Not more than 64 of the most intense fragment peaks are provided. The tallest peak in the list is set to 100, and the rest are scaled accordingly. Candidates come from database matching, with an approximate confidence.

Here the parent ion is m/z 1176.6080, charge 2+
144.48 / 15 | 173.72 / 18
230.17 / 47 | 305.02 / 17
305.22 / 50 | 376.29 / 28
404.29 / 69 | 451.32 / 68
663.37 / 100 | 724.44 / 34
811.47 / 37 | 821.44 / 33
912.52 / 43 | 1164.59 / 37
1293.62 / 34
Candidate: [TMTpro]-VGSDASSQQEFTSC[Carbamidomethyl]LK[TMTpro]
Certainty: confident, 99%
Mass error: +3.8 ppm
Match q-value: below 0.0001
Neutral mass: 2351.201 Da
Residues whose order the peaks leave open: G2-D4, A5-S6, S7-Q9, C14-L15
Peak labels: 305.22 cleaved tag; 376.29 a(1); 404.29 b(1); 451.32 y(1); 663.37 b(4); 724.44 y(3); 811.47 y(4); 821.44 b(6); 912.52 y(5); 1164.59 b(9); 1293.62 b(10)

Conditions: Origin (species): Mus musculus. The sample: material: medial prefrontal cortex. Digestion was done with trypsin. Analysis was carried out on Orbitrap Fusion Lumos.